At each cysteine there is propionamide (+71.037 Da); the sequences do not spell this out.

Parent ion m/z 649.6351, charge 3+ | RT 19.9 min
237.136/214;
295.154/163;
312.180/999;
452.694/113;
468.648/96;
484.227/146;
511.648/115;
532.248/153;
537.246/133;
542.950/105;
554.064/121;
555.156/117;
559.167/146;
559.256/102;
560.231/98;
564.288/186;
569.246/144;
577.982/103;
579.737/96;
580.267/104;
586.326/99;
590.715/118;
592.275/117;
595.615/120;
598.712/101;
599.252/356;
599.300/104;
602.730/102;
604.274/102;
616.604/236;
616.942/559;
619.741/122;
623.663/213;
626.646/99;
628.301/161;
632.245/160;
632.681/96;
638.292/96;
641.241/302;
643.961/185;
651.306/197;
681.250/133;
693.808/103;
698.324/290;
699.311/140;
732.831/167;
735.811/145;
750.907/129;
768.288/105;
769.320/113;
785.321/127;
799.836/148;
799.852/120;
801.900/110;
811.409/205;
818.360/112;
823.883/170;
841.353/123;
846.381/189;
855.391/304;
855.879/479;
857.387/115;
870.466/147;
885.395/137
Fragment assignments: 312.180 y2; 484.227 y4; 599.252 y5; 698.324 y6; 811.409 y7; 532.248 y9^2; 604.274 y11^2; 855.879 y15^2; 237.136 b2; 818.360 b15^2; 295.154 y2-NH3; 823.883 y15-CH4SO^2; 560.231 b10-NH3^2; 628.301 prec-CH4SO^3; 643.961 prec-NH3^3
Suggested sequence: VHLENM(ox)GSHDIVDGN(deam)HR
Conf.: 99%
Could also be: nothing close
Molecular formula: C79H123N27O29S
Mass error: +6.9 ppm
Backbone bonds with an ion: 8 of 16
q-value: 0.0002
Observed mass: 1945.883 Da

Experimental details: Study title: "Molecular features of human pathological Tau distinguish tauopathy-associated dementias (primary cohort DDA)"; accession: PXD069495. Sample origin: Homo sapiens. The sample: material: cerebral cortex; clinical group: Alzheimer disease; extract: sarkosyl-insoluble fraction. Proteins were subjected to digestion with trypsin. The spectra were recorded on timsTOF Pro.